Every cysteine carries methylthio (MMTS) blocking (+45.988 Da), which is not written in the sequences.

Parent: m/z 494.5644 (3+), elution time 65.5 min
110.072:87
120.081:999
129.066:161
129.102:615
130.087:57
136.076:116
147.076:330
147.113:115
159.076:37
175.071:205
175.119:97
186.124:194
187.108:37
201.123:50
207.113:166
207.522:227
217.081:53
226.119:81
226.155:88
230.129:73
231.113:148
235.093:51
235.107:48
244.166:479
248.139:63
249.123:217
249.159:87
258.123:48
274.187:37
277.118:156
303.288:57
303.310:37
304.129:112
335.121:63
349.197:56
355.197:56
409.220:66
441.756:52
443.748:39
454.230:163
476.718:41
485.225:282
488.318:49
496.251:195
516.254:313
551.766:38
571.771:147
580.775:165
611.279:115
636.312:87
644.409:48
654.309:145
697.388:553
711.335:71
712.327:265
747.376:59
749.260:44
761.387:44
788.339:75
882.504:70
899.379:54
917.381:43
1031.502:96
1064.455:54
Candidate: SSFECGKPQVEPK
Match confidence: very high
Could also be: none in contention
Elemental formula: C63H100N16O21S2 | Mass error: +1.6 ppm | Bonds covered: 8 of 12 | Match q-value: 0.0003 | Protein: Plasminogen (Plg, P20918) | Position in protein: 564-576 | Taxon: Mus musculus | Measured neutral mass: 1480.671 Da | Peptide ends: one end was not made by the enzyme | Residues whose order the peaks leave open: G6-K7, P8-V10
Peak annotations: 120.08: imm(F); 129.10: y1-H2O; 697.39: y6; 244.17: y2; 147.08: a2; 516.25: y9^2; 249.12: int(FE-CO); 175.07: b2; 186.12: int(GK); 207.11: int(SF-CO); 580.78: y10^2; 454.23: int(PQVE); 277.12: int(FE); 571.77: y10-H2O^2; 654.31: y11^2; 147.11: y1; 304.13: b3-H2O; 1031.50: y9; 226.16: y2-H2O; 226.12: int(PQ); 882.50: y8; 335.12: int(CGK); 130.09: y1-NH3; 349.20: y6^2; 355.20: y3-H2O; 441.76: y8^2; 235.11: int(SF); 187.11: y3^2

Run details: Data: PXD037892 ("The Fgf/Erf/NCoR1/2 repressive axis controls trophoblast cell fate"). Source species: Mus musculus. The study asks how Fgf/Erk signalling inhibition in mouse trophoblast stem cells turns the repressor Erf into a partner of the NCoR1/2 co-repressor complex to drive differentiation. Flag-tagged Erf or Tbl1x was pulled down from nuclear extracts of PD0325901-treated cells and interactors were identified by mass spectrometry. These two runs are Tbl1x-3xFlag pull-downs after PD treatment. The sample: strain: TSGFP trophoblast stem cell line; material: trophoblast stem cells; genotype: Tbl1x-3xFlag overexpression; treatment: PD0325901; dose: 3 µM; extract: anti-FLAG co-immunoprecipitation of nuclear extract, on-bead digest; method: Q Exactive HF. Proteins were subjected to digestion with trypsin. MS/MS fragmentation: HCD.